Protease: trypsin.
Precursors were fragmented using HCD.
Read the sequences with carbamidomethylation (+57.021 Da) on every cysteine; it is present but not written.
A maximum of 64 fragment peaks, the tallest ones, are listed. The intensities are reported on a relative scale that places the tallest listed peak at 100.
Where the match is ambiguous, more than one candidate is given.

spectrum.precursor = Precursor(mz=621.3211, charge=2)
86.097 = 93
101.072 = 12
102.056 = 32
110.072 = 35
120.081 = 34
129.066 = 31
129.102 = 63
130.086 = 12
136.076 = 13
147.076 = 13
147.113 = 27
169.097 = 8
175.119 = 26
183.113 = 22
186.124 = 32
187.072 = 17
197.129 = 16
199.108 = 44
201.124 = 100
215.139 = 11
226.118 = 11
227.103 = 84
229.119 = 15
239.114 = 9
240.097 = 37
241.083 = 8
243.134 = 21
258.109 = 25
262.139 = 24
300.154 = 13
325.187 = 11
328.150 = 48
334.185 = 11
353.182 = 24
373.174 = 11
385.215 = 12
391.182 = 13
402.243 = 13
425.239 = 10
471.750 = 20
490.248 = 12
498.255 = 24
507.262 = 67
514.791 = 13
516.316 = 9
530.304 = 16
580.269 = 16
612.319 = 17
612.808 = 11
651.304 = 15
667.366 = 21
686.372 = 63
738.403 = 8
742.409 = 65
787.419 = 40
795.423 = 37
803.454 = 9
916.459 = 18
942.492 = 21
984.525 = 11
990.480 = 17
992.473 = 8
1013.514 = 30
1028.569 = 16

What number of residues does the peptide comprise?
11 amino acid residues.

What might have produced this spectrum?
EVPETPVVEDK 99%

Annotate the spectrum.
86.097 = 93 [?]
101.072 = 12 [?]
102.056 = 32 [a1]
110.072 = 35 [?]
120.081 = 34 [?]
129.066 = 31 [?]
129.102 = 63 [y1-H2O]
130.086 = 12 [y1-NH3]
136.076 = 13 [?]
147.076 = 13 [?]
147.113 = 27 [y1]
169.097 = 8 [?]
175.119 = 26 [?]
183.113 = 22 [?]
186.124 = 32 [?]
187.072 = 17 [?]
197.129 = 16 [?]
199.108 = 44 [?]
201.124 = 100 [a2]
215.139 = 11 [?]
226.118 = 11 [?]
227.103 = 84 [?]
229.119 = 15 [b2]
239.114 = 9 [?]
240.097 = 37 [?]
241.083 = 8 [?]
243.134 = 21 [?]
258.109 = 25 [?]
262.139 = 24 [y2]
300.154 = 13 [?]
325.187 = 11 [?]
328.150 = 48 [internal-PET]
334.185 = 11 [?]
353.182 = 24 [?]
373.174 = 11 [y3-H2O]
385.215 = 12 [?]
391.182 = 13 [y3]
402.243 = 13 [?]
425.239 = 10 [internal-PVVE]
471.750 = 20 [?]
490.248 = 12 [y4]
498.255 = 24 [y9-H2O++]
507.262 = 67 [y9++]
514.791 = 13 [?]
516.316 = 9 [?]
530.304 = 16 [?]
580.269 = 16 [?]
612.319 = 17 [?]
612.808 = 11 [p-NH3++]
651.304 = 15 [?]
667.366 = 21 [?]
686.372 = 63 [y6]
738.403 = 8 [?]
742.409 = 65 [?]
787.419 = 40 [y7]
795.423 = 37 [?]
803.454 = 9 [?]
916.459 = 18 [y8]
942.492 = 21 [?]
984.525 = 11 [?]
990.480 = 17 [?]
992.473 = 8 [?]
1013.514 = 30 [y9]
1028.569 = 16 [?]

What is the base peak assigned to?
m/z: 201.124 | Ion: a2 | Description: the first 2 residues (EV), charge 1+, minus CO

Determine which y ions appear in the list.
y1, y2, y3, y4, y6, y7, y8 and y9.